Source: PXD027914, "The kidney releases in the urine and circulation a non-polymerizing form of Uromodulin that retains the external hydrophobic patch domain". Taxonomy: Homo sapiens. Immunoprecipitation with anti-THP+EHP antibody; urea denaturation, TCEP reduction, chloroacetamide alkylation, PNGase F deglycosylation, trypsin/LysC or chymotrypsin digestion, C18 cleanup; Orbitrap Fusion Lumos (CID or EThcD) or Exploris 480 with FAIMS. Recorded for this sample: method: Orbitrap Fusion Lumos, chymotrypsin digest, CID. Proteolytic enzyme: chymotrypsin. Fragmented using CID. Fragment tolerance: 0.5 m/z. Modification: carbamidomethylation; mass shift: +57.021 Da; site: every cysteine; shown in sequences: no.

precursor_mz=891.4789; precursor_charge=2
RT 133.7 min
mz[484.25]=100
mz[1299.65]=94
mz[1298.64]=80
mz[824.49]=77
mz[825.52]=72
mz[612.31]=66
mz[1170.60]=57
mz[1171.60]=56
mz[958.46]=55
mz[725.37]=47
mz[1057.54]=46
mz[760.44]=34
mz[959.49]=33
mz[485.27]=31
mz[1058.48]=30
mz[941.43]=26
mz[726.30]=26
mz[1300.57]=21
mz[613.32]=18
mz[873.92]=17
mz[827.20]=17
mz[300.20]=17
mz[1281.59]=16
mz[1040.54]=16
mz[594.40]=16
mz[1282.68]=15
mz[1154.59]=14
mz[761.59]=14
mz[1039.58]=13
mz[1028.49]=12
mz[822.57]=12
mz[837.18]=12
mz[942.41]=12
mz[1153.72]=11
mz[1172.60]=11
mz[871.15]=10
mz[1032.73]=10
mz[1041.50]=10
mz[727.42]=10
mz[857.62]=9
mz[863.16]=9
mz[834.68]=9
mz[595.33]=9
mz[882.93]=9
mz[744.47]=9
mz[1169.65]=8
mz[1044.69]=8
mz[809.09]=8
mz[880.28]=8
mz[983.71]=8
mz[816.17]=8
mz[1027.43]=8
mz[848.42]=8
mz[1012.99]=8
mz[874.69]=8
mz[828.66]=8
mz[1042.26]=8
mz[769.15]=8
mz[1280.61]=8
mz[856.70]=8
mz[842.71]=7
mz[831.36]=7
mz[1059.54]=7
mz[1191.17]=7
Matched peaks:
300.20 → y(3)
484.25 → y(5)
612.31 → y(6)
725.37 → y(7)
824.49 → y(8)
1169.65 → y(11)
613.32 → b(6)
744.47 → b(7)
958.46 → b(9)
1057.54 → b(10)
1170.60 → b(11)
1298.64 → b(12)
594.40 → y(6)-H2O
941.43 → b(9)-NH3
1039.58 → b(10)-H2O
1040.54 → b(10)-NH3
1280.61 → b(12)-H2O
1281.59 → b(12)-NH3
831.36 → a(8)
485.27 → y(5)+i
942.41 → b(9)-NH3+i
959.49 → b(9)+i
1041.50 → b(10)-NH3+i
1058.48 → b(10)+i
1282.68 → b(12)-NH3+i
Match: LLNSNAMDVVLQPSPAL
P(correct): 90%
PTMs: none
Chemical formula: C78H132N20O25S
Calculated mass: 1780.9393 Da
Share of listed intensity explained: 57%
Cleavages seen: 7 of 16
Taxon: Homo sapiens